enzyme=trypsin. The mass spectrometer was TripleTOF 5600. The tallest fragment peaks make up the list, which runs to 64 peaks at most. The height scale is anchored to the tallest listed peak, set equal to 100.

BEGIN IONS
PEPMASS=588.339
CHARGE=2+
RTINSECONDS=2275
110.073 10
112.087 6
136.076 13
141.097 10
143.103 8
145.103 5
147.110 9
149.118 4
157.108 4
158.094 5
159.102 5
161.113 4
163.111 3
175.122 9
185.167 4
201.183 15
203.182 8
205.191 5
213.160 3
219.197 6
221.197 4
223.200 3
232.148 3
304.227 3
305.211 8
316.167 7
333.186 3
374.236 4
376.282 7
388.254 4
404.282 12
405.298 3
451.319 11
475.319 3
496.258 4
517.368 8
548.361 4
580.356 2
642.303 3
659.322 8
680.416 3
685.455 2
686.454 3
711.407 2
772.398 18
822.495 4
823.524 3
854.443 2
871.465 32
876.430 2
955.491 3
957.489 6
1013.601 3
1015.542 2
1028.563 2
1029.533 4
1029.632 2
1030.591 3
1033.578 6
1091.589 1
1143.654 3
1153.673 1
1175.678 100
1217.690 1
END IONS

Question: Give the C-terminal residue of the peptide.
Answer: R (arginine).

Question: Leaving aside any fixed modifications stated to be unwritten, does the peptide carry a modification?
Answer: Yes. Modification(s): an iTRAQ 8-plex tag on the N-terminus.

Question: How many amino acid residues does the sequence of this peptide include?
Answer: Number of residues: 7.

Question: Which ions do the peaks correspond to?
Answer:
- y1 +R, 175.12
- y3 +TG, 333.19
- y4 +Y, 496.26
- y5 +Y, 659.32
- y6 +L, 772.40
- b1 +(itraq8)-V, 404.28
- b2 +L, 517.37
- b3 +Y, 680.42
- y1-H2O, 157.11
- y1-NH3, 158.09
- y3-NH3, 316.17
- a1, 376.28
- p, 1175.68
- immonium R-NH3, 112.09
- immonium Y, 136.08
- intact tag, 305.21

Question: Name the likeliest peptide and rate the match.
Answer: (itraq8)-VLYYTGR (probable)

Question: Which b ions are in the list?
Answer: b1, b2 and b3.